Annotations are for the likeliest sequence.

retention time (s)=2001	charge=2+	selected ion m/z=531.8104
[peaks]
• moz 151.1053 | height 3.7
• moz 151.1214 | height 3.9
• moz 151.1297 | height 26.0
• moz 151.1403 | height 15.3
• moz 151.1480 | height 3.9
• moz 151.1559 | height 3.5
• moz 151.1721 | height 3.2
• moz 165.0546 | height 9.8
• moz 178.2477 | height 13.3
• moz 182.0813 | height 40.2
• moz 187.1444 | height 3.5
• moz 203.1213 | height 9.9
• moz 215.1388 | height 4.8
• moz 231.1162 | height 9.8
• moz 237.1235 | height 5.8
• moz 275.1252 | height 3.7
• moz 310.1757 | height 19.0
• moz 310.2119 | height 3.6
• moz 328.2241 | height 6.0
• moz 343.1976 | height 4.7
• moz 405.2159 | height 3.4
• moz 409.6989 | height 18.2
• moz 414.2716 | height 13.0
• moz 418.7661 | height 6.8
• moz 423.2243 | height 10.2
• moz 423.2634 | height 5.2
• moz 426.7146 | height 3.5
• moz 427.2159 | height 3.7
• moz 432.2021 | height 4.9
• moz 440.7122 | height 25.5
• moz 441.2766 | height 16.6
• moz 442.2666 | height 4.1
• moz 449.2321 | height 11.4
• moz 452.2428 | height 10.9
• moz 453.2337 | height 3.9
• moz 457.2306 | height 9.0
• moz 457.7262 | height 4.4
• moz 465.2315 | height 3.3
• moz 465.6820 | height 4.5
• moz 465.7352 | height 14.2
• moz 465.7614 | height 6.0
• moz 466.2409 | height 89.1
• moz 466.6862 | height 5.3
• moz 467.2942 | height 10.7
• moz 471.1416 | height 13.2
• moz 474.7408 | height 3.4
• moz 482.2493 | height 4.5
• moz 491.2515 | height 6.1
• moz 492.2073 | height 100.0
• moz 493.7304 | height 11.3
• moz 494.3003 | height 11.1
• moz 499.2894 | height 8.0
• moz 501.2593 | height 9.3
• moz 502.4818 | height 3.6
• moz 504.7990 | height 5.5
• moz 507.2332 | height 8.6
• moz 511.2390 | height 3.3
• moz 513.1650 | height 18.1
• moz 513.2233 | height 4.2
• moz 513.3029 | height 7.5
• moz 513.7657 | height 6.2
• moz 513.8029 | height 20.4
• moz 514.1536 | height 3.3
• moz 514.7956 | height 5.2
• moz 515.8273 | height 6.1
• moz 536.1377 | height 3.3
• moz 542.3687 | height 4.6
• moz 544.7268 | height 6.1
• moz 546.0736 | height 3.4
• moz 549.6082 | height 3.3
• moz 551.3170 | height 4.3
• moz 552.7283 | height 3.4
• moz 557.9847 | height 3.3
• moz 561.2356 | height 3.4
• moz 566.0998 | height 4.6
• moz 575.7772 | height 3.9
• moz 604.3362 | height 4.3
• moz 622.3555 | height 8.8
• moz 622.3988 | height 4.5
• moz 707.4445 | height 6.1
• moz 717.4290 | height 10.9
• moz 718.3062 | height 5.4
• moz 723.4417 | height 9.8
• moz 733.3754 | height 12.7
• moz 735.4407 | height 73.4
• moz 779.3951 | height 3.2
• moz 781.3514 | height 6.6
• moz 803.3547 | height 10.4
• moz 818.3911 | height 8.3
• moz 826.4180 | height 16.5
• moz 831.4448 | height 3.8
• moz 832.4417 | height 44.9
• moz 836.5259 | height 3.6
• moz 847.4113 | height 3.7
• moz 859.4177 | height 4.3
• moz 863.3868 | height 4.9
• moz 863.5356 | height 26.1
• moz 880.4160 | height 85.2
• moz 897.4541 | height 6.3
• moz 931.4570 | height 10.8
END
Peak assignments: y1 = 182.0813 | y2 = 310.1757 | y3 = 423.2634 | y4 = 494.3003 | y5 = 622.3988 | y6 = 723.4417 | y7 = 836.5259 | y7++ = 418.7661 | y8++ = 467.2942 | b8++ = 441.2766 | b4-H2O = 423.2243 | b5-H2O = 551.3170 | b6-H2O = 622.3555 | b7-H2O = 735.4407 | b8-H2O = 863.5356 | internal LTKA = 414.2716
Suggested sequence: EPLTKAIKY
Estimated probability: 90%
Chemical formula: C50H83N11O14
Error: -5.5 ppm
Species: Homo sapiens

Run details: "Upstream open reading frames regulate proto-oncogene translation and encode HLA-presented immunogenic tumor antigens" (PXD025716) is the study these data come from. The analysed material came from Homo sapiens. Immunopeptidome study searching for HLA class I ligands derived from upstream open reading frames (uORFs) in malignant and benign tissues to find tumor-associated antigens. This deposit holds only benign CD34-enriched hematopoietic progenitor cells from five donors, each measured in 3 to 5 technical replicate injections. Sample details: material: CD34-enriched hematopoietic progenitor cells from mobilized blood; clinical group: benign (no hematological malignancy); extract: HLA class I peptides (W6/32 immunoaffinity); method: nano-LC-MS/MS, Orbitrap Fusion Lumos, CID, positive. No protease was used to prepare these peptides. The fragmentation method was CID.